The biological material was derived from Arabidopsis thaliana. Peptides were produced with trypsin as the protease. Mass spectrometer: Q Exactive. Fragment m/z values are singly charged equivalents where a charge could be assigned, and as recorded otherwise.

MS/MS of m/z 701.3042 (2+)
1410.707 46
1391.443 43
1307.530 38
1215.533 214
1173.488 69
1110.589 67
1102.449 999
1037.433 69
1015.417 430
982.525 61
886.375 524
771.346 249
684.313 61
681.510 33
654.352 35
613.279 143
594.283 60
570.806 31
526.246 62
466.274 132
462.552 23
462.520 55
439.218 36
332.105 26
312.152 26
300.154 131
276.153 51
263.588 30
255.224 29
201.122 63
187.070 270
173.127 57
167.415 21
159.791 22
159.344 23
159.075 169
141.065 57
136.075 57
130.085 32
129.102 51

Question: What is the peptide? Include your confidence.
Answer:
1. GELSEDSASSYEK | confident, 99%

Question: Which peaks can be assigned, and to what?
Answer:
* 1102.449 = y10
* 886.375 = y8
* 1015.417 = y9
* 187.070 = b2
* 771.346 = y7
* 1215.533 = y11
* 159.075 = a2
* 613.279 = y5
* 300.154 = b3
* 201.122 = LS internal
* 526.246 = y4
* 684.313 = y6
* 173.127 = LS-CO internal
* 136.075 = immonium Y
* 129.102 = y1-H2O
* 276.153 = y2
* 439.218 = y3
* 130.085 = y1-NH3
* 332.105 = SED internal

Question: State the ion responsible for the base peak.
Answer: The peak at m/z 1102.449 is y10: the last 10 residues (SEDSASSYEK), charge 1+.